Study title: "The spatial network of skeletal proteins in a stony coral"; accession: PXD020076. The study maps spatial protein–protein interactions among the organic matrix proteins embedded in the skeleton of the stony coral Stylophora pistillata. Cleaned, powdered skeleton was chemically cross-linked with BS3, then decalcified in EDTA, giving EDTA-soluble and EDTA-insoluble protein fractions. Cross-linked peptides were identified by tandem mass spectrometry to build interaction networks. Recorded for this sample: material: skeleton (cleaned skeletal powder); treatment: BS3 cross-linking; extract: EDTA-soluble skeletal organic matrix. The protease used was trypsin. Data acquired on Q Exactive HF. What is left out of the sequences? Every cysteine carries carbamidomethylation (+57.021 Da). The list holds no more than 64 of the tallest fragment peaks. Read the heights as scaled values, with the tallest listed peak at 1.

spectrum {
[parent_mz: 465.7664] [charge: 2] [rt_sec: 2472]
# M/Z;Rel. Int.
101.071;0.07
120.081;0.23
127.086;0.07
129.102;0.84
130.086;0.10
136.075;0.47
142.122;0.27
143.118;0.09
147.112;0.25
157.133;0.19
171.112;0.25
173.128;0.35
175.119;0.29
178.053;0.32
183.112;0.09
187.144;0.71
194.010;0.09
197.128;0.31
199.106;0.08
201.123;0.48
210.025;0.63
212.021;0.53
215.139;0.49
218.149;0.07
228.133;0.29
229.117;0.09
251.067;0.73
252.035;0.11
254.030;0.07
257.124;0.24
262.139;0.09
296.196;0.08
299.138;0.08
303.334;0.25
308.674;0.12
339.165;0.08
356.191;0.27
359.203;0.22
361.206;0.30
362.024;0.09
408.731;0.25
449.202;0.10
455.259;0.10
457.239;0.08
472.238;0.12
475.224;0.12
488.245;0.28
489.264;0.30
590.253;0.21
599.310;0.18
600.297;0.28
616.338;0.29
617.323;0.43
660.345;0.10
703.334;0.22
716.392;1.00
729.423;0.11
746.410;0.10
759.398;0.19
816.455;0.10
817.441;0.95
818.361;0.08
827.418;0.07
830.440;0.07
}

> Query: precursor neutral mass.
The neutral mass is 929.518 Da, from (m/z − 1.00728) × 2.

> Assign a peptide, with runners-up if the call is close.
ITVQQVDK
Match probability: 0.99

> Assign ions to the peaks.
147.112,y1
262.139,y2
361.206,y3
489.264,y4
617.323,y5
716.392,y6
817.441,y7
215.139,b2
129.102,y1-H2O
130.086,y1-NH3
472.238,y4-NH3
599.310,y5-H2O
600.297,y5-NH3
197.128,b2-H2O
296.196,b3-H2O
187.144,a2
356.191,VQQ internal
455.259,VQQV internal
457.239,TVQQ internal
101.071,Q immonium

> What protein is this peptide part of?
Protocadherin fat-like protein (L7VWL0), residues 447 to 454; the same sequence is also encoded elsewhere (other genes: 1).